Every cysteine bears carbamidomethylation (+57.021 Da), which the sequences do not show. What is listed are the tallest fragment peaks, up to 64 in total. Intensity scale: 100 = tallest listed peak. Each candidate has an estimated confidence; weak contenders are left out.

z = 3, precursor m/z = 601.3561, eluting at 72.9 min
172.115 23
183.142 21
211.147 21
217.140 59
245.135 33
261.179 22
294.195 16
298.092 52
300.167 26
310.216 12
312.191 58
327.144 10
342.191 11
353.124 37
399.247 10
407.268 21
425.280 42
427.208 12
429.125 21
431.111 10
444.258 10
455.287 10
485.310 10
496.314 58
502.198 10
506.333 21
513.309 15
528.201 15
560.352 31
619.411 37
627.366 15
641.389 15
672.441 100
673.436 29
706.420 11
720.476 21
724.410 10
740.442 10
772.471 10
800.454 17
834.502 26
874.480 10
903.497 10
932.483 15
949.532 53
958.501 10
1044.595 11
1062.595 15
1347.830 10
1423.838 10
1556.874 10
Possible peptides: {"MIPITLALDNTLFLVK": 0.99}
Chemical formula: C85H144N18O22S | Calculated monoisotopic mass: 1801.0423 Da | Bond coverage: 9 of 15 | Protein: Aminopeptidase N (Anpep, P97449) | Residues: 672-687 | Organism: Mus musculus | Measured neutral mass: 1801.046 Da | Order not fixed by the main ion series: M1-I2, I4-A7, F13-L14, V15-K16
Peak identities:
a2: 217.140
b2: 245.135
y5²⁺: 310.216
int. PIT: 312.191
b3: 342.191
int. IPIT: 425.280
int. PITLA: 496.314
y4: 506.333
y5: 619.411
y6: 720.476
b7: 740.442
y7: 834.502
y8: 949.532
y9-H2O: 1044.595
b14: 1556.874

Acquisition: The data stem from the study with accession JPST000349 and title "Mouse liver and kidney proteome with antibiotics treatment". This sample is of Mus musculus origin. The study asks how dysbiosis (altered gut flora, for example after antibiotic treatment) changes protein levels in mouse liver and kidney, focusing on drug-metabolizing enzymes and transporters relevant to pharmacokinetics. Sample conditions: material: kidney. Digestion of the proteins employed trypsin. The instrument used was TripleTOF 5600.